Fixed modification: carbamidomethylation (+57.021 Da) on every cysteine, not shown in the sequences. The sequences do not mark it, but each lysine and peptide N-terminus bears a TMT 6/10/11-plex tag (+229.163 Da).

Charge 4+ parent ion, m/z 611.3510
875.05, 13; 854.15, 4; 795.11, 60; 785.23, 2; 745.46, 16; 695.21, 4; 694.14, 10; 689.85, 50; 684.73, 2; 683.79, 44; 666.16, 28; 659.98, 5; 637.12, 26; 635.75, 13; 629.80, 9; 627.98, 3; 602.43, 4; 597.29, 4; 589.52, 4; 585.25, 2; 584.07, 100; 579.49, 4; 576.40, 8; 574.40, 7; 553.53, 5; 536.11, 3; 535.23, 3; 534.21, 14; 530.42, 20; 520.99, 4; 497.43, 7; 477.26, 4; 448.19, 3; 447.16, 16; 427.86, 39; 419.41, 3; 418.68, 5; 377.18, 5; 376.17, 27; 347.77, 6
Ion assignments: 795.11 = b10^2; 689.85 = b14^3; 427.86 = y5^2; 666.16 = b13^3; 376.17 = y1; 637.12 = b12^3; 530.42 = b10^3; 745.46 = b9^2; 447.16 = y2; 534.21 = y3; 875.05 = b11^2; 377.18 = y1 13C; 477.26 = y6^2; 448.19 = y2 13C; 535.23 = y3 13C
Plausible peptides:
* KAHEILPELVCCSAK (99%)
PTMs: only the fixed ones | Monoisotopic mass: 2441.3743 Da | Precursor mass error: +0.2 ppm | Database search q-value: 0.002 | Precursor neutral mass: 2441.375 Da

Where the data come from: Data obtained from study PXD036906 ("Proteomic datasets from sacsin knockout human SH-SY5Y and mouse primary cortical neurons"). Organism of origin: Mus musculus. Protein cleavage by trypsin. The spectra were recorded with CID fragmentation. Fragment masses are of low resolution, good to about 0.5 m/z.